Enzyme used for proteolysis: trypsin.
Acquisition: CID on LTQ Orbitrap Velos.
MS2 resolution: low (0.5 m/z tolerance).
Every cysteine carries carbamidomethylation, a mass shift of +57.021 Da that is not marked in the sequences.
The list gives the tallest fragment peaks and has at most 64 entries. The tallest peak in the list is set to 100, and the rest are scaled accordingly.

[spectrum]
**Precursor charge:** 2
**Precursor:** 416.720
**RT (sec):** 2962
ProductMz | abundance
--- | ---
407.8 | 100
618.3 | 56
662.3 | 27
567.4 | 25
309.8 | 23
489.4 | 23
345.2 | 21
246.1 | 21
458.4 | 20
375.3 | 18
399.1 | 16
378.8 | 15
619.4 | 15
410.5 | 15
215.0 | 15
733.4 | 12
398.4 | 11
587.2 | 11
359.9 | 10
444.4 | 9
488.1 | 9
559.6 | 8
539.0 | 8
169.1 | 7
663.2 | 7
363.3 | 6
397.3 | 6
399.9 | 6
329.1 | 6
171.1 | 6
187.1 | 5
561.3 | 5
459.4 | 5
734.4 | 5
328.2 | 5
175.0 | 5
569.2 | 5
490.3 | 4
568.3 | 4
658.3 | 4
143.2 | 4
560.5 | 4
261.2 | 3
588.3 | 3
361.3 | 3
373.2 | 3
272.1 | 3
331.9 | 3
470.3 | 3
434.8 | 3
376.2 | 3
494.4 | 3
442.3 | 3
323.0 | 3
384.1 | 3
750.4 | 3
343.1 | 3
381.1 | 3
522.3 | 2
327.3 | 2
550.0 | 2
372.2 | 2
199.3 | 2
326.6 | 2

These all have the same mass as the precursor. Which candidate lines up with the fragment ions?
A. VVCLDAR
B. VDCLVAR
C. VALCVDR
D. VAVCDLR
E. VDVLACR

VDCLVAR, candidate B. Looking at matched b and y ions, we get 7 for A, 12 for B, 7 for C, 6 for D and 6 for E.

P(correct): 0.99
Ion assignments: y1 (175.0) | a2 (187.1) | b2 (215.0) | y2 (246.1) | y5 2+ (309.8) | y3-H2O (327.3) | y3-NH3 (328.2) | y3 (345.2) | b3 (375.3) | b3 isotope (376.2) | prec-H2O 2+ (407.8) | y4 (458.4) | y4 isotope (459.4) | b4-H2O (470.3) | b4 (488.1) | b5-H2O (569.2) | b5 (587.2) | b5 isotope (588.3) | y5 (618.3) | y5 isotope (619.4) | b6 (658.3) | y6 (733.4) | y6 isotope (734.4)